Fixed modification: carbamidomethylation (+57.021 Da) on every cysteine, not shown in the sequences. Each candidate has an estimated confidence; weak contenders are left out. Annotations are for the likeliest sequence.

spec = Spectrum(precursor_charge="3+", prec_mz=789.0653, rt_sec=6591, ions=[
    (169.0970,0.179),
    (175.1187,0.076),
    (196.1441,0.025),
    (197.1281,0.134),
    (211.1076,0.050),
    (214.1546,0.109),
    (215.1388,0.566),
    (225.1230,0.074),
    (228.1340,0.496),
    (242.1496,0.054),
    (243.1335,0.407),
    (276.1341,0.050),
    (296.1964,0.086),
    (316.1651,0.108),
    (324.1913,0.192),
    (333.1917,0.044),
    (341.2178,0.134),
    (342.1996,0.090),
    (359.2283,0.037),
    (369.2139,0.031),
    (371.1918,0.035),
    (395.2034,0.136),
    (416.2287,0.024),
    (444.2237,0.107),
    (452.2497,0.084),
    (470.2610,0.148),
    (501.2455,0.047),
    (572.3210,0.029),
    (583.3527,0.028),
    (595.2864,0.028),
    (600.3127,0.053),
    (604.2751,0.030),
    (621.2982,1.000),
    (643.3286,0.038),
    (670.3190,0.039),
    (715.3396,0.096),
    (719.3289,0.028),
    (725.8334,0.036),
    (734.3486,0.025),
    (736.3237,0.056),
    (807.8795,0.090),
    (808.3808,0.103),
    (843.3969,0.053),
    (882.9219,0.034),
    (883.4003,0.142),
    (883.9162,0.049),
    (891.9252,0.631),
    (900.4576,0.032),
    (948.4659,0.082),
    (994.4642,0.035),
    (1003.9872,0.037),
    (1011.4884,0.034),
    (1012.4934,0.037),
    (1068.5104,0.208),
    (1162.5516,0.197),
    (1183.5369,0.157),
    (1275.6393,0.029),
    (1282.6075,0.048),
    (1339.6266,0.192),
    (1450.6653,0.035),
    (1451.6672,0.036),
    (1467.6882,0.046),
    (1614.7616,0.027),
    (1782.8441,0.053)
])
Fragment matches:
169.10  int(PA)
175.12  y1
214.15  int(QI-CO)
215.14  a2
225.12  b2-H2O
228.13  int(VQ)
242.15  int(QI)
243.13  b2
276.13  int(FQ)
316.17  int(PAF)
324.19  b3-H2O
333.19  int(GKF)
341.22  int(IVQ)
342.20  b3
395.20  y3
444.22  int(PAFQ)
452.25  b4-H2O
470.26  b4
501.25  int(PAFQG)
600.31  int(PAFQGV)
604.28  y5-NH3
621.30  y5
670.32  y12++
725.83  y13-NH3++
734.35  y13++
736.32  y6
807.88  y14++
808.38  y14++ isotope
843.40  y15++
882.92  y16-H2O++
883.40  y7
891.93  y16++
948.47  y17++
994.46  y8-NH3
1003.99  y18-NH3++
1011.49  y8
1012.49  y18++
1068.51  y9
1183.54  y10
1282.61  y11
1339.63  y12
1450.67  y13-NH3
1451.67  y13-NH3 isotope
1467.69  y13
1614.76  y14
1782.84  y16
First choice: EIVQIPAFQGVDGKFDPEGYR (0.99)
Molecular formula: C108H161N27O33; Error: -0.4 ppm; Explained intensity: 87%; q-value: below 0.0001; Observed mass: 2364.174 Da

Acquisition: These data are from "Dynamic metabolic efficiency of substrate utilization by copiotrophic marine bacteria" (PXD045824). Species listed for the study: Alteromonas macleodii and Ruegeria pomeroyi DSS-3. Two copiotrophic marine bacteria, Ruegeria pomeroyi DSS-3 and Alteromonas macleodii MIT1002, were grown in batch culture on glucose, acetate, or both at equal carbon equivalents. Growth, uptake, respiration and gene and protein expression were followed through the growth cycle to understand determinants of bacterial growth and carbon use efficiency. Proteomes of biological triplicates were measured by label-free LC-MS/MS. Sample conditions: strain: DSS-3; material: cells; medium: glucose + acetate. Proteolytic enzyme: trypsin. Instrument for these spectra: Orbitrap Fusion.